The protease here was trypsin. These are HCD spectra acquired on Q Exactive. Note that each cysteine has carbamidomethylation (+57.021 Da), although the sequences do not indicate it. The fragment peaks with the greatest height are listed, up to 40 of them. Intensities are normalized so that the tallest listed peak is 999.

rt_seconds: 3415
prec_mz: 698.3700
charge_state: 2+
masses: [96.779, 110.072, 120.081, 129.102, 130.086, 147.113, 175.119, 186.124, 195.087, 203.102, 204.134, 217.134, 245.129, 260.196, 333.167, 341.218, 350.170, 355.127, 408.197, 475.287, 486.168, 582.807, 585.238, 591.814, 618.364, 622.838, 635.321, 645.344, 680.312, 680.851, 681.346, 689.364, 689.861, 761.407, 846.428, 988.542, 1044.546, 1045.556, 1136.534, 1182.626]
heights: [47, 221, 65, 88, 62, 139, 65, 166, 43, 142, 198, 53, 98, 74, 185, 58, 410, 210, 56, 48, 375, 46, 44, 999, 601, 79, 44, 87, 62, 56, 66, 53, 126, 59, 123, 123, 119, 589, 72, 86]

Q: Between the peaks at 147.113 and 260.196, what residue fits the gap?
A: A difference of 113.083 is observed; it matches leucine or isoleucine (L/I), residue mass 113.084.

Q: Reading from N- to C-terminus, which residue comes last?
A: Lysine (K)

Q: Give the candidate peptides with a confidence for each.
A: {"NVHGGGLTGQSGAIK": "99%"}

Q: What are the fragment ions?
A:
110.072	Imm-H
129.102	y1-18
130.086	y1-17
147.113	y1
186.124	a2
195.087	HG internal
260.196	y2
333.167	b3-18
408.197	b4
475.287	y5
582.807	y13-18^2
591.814	y13^2
635.321	b7
689.364	precursor-18^2
689.861	precursor-17^2
761.407	y8
988.542	y11
1045.556	y12
1136.534	b13
1182.626	y13

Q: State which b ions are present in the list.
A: b4, b7 and b13.

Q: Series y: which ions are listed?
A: y1, y2, y5, y8, y11, y12 and y13.

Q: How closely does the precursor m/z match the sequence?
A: From the calculated m/z, 698.3706, an error of -0.8 ppm follows.